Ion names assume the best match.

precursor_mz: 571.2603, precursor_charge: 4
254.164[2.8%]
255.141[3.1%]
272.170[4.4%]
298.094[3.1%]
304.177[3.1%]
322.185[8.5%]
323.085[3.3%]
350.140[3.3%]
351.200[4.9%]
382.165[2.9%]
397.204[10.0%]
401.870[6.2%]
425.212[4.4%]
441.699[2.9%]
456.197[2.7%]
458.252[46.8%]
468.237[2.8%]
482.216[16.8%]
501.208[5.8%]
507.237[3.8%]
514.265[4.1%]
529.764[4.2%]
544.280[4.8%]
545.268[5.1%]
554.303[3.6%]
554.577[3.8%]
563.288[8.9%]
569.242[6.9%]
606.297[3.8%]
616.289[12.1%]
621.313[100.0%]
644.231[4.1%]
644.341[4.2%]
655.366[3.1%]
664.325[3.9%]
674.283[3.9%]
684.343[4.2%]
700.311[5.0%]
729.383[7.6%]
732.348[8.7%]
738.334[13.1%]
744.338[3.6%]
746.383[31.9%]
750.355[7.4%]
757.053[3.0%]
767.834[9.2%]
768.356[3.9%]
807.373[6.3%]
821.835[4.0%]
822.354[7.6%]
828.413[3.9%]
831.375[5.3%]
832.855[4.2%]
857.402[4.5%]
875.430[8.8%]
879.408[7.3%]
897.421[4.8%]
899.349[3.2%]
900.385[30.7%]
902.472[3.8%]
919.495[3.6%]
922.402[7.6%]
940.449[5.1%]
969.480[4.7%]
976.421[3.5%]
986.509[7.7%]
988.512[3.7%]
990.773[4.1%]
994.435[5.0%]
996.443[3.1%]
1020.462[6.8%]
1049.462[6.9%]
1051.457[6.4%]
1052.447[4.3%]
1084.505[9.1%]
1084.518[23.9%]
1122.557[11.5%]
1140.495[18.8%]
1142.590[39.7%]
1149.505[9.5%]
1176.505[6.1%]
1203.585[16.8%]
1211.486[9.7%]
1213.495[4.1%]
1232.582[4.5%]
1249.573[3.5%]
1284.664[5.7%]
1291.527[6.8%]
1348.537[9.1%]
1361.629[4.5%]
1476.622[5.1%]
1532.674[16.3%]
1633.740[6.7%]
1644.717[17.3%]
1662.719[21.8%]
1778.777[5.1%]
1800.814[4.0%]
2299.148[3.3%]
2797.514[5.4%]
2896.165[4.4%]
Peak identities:
y2-NH3 255.141
y2 272.170
b3-H2O 304.177
b3 322.185
y3 458.252
b4 482.216
b14³⁺ 554.577
b10²⁺ 616.289
y4 621.313
y5-H2O 732.348
b12²⁺ 738.334
y5 750.355
y6 807.373
b14-H2O²⁺ 822.354
b14²⁺ 831.375
y7 922.402
b8 969.480
y16²⁺ 1049.462
y8 1051.457
b9 1084.505
b13 1532.674
b14-NH3 1644.717
y14 1800.814
Assignment: AIHC[+57.0215]PRPHDFEN[+0.9840]GEYWPR, probability 99%
PTMs: carbamidomethylation on C4 and deamidation on N12
Protein match: Complement factor B (CFB, P00751)
Organism: Homo sapiens
Residues the ladder does not order: A1-I2, P5-H8, P17-R18

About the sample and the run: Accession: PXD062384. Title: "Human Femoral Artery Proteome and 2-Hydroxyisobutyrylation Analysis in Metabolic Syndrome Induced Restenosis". The sample material stems from Homo sapiens. Digestion of the proteins employed trypsin. What were the spectra measured on? timsTOF Pro. Note that fragments of known charge are reported as if singly charged.